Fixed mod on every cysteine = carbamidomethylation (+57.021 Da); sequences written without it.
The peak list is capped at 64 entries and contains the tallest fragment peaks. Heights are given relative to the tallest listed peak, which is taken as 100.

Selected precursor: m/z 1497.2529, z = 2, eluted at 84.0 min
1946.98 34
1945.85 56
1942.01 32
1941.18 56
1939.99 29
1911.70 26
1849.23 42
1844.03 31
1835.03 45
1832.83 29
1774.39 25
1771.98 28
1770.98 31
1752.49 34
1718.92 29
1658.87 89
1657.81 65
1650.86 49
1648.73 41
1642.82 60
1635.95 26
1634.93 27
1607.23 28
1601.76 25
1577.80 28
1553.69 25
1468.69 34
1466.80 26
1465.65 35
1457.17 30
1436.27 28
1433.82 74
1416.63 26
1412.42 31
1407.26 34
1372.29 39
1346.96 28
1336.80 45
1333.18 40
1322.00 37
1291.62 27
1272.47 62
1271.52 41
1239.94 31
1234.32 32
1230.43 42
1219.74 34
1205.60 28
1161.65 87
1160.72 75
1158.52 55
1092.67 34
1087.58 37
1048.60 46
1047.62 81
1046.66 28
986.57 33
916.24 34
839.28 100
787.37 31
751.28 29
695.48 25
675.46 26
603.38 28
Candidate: ESLLIDTPIAGILGDQQAATFGQACFEK (strong)
PTMs: only the fixed ones; Formula: C132H209N33O44S; Precursor error: +2.0 ppm; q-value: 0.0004; Order taken from the database: E1-I5, D6-A10, G11-I12, G14-A18, G22-K28
Assignments: 839.28 (y7), 986.57 (y8), 1087.58 (y9), 1158.52 (y10), 1657.81 (y15), 1770.98 (y16), 1941.18 (y18), 1219.74 (y23²⁺), 1336.80 (b13), 1092.67 (b11-H2O), 1205.60 (b12-H2O), 1771.98 (y16 M+1), 1942.01 (y18 M+1)

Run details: The sample material stems from Cutibacterium granulosum DSM 20700. Enzymatic digestion was performed using trypsin. Instrument and fragmentation method: Orbitrap Fusion Lumos, CID. Fragments were measured at unit resolution, so match them within 0.5 m/z.